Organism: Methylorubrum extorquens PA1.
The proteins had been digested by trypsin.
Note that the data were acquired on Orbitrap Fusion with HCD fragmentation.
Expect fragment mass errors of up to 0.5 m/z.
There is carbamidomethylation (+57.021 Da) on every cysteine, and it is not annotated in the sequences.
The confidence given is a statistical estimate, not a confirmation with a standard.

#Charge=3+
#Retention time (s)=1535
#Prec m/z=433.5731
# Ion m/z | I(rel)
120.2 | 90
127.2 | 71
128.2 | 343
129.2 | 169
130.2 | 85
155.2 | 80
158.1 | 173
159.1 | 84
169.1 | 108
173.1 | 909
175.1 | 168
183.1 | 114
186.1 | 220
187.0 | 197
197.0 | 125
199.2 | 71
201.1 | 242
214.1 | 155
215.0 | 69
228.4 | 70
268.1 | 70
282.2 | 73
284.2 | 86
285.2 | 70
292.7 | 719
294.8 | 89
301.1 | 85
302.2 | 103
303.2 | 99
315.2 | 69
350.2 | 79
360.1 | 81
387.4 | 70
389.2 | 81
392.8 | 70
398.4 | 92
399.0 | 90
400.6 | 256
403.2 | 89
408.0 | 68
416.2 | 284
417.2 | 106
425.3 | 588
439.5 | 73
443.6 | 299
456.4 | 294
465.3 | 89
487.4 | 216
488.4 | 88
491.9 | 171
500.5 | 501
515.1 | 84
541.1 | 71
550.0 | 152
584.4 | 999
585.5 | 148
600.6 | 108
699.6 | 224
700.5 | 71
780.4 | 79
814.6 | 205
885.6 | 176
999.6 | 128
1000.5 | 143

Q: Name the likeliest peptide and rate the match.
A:
#1 VTVNADDPALRK, probability 0.99

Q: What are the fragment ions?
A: 416.2 is y3 | 487.4 is y4 | 584.4 is y5 | 292.7 is y5++ | 699.6 is y6 | 350.2 is y6++ | 814.6 is y7 | 408.0 is y7++ | 885.6 is y8 | 443.6 is y8++ | 999.6 is y9 | 500.5 is y9++ | 550.0 is y10++ | 600.6 is y11++ | 201.1 is b2 | 301.1 is b6++ | 541.1 is y10-H2O++ | 183.1 is b2-H2O | 282.2 is b3-H2O | 173.1 is a2 | 417.2 is y3 isotope | 488.4 is y4 isotope | 585.5 is y5 isotope | 700.5 is y6 isotope

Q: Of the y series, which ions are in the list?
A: y3, y4, y5, y6, y7, y8, y9, y10 and y11.

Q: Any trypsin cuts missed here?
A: After R11; 1 in total.